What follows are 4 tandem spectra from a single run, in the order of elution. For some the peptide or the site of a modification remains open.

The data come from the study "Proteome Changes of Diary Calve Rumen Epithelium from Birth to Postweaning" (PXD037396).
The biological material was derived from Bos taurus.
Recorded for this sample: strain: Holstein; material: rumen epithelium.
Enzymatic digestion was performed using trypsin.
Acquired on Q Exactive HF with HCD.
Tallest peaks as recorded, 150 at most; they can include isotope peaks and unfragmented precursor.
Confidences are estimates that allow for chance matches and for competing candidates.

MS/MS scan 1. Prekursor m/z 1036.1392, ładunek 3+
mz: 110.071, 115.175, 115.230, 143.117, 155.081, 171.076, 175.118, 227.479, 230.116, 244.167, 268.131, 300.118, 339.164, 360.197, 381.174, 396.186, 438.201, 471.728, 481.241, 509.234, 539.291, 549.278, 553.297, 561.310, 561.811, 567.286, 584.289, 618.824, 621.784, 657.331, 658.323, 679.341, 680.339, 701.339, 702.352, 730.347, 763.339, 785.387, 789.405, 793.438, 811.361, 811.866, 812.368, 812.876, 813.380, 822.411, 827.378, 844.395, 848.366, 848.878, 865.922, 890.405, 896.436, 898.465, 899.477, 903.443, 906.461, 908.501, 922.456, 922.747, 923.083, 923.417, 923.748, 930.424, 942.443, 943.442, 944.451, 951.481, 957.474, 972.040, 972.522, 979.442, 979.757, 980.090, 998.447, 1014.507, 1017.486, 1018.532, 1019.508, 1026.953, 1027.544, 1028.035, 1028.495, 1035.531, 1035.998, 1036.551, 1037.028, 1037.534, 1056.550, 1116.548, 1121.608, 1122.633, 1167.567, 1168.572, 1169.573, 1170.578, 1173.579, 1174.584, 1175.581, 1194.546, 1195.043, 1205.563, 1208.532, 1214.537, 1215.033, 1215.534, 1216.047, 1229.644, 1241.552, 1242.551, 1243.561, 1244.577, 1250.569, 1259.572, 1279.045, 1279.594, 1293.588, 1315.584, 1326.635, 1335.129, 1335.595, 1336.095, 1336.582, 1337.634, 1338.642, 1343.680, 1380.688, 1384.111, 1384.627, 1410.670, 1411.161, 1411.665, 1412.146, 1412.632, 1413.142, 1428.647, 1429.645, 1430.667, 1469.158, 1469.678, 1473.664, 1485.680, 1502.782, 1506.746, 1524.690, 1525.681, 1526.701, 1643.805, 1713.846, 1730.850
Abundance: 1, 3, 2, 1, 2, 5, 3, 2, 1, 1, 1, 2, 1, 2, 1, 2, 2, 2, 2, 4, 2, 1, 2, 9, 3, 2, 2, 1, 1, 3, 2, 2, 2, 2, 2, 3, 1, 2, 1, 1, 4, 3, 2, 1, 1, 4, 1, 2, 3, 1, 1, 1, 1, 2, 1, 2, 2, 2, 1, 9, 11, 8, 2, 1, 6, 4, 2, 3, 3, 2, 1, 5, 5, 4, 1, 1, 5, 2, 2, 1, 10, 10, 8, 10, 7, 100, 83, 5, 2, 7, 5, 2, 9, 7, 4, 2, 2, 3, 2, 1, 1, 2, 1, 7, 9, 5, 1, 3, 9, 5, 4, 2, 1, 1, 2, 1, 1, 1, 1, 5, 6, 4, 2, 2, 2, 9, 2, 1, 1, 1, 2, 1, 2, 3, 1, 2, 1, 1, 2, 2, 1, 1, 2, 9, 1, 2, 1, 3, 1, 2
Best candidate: unknown
Neutral mass: 3105.396 Da
Seems to contain ions of: GATLSHYNIVNNANMIGQR [z=2] - y1+ 175.118, b3+ 230.116, y3+ 360.197, b6+ 567.286, b7+ 730.347, y7+ 789.405, b8+ 844.395, y8+ 903.443, b9+ 957.474, y9+ 1017.486, b10+ 1056.550, y11+ 1229.644, y12+ 1343.680, y13+ 1506.746, y14+ 1643.805, b16+ 1713.846, y15+ 1730.850

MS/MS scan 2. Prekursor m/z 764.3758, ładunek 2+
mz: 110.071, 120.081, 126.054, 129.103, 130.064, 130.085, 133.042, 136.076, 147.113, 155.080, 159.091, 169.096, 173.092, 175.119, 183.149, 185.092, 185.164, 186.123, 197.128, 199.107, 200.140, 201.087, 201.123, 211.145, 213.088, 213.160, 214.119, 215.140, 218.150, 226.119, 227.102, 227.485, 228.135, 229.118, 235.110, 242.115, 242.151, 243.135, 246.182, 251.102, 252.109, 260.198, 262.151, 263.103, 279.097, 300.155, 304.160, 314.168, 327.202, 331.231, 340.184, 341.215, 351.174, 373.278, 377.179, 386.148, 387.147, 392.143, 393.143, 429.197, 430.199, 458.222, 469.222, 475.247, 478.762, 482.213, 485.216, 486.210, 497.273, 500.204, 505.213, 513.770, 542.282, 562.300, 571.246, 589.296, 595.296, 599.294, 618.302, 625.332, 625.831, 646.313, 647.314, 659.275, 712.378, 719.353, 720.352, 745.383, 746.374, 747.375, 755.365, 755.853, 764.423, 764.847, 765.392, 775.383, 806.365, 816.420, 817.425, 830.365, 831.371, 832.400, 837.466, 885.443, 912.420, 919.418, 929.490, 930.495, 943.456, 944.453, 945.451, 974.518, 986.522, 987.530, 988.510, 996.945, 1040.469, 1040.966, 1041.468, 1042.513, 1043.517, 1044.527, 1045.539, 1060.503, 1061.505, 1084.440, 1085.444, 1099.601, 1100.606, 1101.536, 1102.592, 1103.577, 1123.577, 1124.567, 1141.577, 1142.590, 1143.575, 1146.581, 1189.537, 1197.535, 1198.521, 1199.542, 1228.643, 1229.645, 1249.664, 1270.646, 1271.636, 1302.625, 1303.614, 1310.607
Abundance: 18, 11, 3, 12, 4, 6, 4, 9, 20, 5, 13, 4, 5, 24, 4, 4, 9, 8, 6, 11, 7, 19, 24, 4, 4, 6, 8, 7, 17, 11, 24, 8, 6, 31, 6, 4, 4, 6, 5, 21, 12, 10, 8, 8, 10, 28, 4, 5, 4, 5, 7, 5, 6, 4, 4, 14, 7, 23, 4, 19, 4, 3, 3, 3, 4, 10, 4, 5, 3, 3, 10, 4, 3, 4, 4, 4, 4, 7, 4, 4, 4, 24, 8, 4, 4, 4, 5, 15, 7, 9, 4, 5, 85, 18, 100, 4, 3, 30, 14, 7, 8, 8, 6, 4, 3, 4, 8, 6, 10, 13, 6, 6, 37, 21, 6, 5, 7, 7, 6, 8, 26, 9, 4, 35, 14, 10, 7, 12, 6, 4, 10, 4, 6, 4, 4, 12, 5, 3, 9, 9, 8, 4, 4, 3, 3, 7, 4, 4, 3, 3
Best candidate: DYFGAHTYELLAK
Assignment confidence: fairly confident
Close rivals: none in contention
Chemical formula: C72H102N16O21; Theoretical neutral mass: 1526.7405 Da; Error: -2.3 ppm; Backbone bonds with an ion: 8 of 12; Neutral mass: 1526.737 Da
Peaks accounted for:
147.113: y1+ +K
218.150: y2+ +A
331.231: y3+ +L
837.466: y7+
974.518: y8+ +H
1102.592: y10+ +GA
1249.664: y11+ +F
625.332: y11++
279.097: b2+ +DY
1084.440: b9+
1197.535: b10+ +L
1310.607: b11+ +L
129.103: y1-H2O+
130.085: y1-NH3+
200.140: y2-H2O+
201.123: y2-NH3+
478.762: y8-H2O++
251.102: a2+
755.365: precursor-H2O++
755.853: precursor-NH3++
110.071: imm H
120.081: imm F
136.076: imm Y
625.831: y11++ iso1
1085.444: b9+ iso1

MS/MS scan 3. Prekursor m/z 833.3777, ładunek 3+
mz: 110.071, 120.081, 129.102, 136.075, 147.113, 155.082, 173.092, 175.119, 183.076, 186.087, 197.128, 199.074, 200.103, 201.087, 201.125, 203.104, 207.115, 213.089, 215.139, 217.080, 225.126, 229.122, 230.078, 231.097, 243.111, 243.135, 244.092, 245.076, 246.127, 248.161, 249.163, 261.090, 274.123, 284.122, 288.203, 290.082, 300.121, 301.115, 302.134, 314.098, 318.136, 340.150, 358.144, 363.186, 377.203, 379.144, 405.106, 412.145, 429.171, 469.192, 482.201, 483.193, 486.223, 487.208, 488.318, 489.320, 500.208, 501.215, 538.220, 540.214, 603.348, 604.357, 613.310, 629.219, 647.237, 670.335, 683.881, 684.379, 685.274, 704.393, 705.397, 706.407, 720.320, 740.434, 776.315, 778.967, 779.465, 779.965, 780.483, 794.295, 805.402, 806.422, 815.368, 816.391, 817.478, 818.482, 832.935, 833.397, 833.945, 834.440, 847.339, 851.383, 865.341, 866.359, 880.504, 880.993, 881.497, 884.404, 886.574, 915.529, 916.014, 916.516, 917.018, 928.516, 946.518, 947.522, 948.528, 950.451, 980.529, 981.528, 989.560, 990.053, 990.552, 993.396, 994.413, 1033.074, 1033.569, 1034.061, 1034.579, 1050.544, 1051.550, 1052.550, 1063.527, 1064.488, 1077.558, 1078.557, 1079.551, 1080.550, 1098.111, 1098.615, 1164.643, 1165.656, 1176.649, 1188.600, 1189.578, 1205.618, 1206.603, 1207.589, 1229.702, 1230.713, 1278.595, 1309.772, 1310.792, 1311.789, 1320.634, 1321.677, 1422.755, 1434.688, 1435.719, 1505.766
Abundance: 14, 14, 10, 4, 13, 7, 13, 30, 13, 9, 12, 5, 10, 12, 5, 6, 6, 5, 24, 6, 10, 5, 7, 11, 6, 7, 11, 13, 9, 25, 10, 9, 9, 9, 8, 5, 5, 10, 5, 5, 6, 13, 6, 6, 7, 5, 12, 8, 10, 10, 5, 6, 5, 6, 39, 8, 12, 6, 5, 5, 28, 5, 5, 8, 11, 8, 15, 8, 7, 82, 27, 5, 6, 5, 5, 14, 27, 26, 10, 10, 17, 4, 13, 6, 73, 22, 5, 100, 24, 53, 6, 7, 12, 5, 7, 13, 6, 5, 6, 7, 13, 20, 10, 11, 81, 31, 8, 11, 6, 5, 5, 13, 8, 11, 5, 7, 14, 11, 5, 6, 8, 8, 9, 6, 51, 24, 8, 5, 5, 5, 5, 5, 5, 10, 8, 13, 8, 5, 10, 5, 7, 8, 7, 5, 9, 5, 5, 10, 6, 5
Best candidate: ELDEC[+57.0215]FAQANDQMEITDSLIR
Assignment confidence: confident
Close rivals: none in contention
Chemical formula: C103H164N28O40S2; Theoretical neutral mass: 2497.1101 Da; Error: +0.5 ppm; Backbone bonds with an ion: 16 of 20; From protein: Desmoplakin (DSP, E1BKT9); Neutral mass: 2497.111 Da
Peaks accounted for:
175.119: y1+ +R
288.203: y2+ +I
488.318: y4+ +SL
603.348: y5+ +D
704.393: y6+ +T
817.478: y7+ +I
946.518: y8+ +E
1077.558: y9+ +M
1205.618: y10+ +Q
1320.634: y11+ +D
1434.688: y12+ +N
243.135: b2+ +EL
647.237: b5+ +DEC[+57.0215]
794.295: b6+ +F
865.341: b7+ +A
993.396: b8+ +Q
928.516: y8-H2O+
1188.600: y10-NH3+
225.126: b2-H2O+
340.150: b3-H2O+
469.192: b4-H2O+
629.219: b5-H2O+
215.139: a2+
186.087: internal-AN
200.103: internal-AQ
201.125: internal-SL
217.080: internal-TD
230.078: internal-ND
244.092: internal-DQ
245.076: internal-DE
261.090: internal-ME
290.082: internal-EC[+57.0215]
301.115: internal-AND
379.144: internal-C[+57.0215]FA
405.106: internal-DEC[+57.0215]
429.171: internal-QAND
120.081: imm F
489.320: y4+ iso1
705.397: y6+ iso1
818.482: y7+ iso1
947.522: y8+ iso1
948.528: y8+ iso2
1078.557: y9+ iso1
1079.551: y9+ iso2
1080.550: y9+ iso3
Apparently also in the isolation window: GELHDDIAVILLTEK [z=2] - y1+ 147.113, y3+ 377.203, b8+ 851.383, b9+ 950.451, y11+ 1229.702

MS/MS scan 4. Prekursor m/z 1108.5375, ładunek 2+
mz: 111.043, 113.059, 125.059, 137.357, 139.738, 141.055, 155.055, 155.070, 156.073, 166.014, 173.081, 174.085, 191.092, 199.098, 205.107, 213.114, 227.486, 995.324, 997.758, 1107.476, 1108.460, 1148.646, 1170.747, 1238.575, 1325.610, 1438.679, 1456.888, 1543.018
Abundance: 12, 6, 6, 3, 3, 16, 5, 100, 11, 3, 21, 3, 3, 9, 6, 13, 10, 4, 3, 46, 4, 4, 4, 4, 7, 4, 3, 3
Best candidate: unassigned
Neutral mass: 2215.060 Da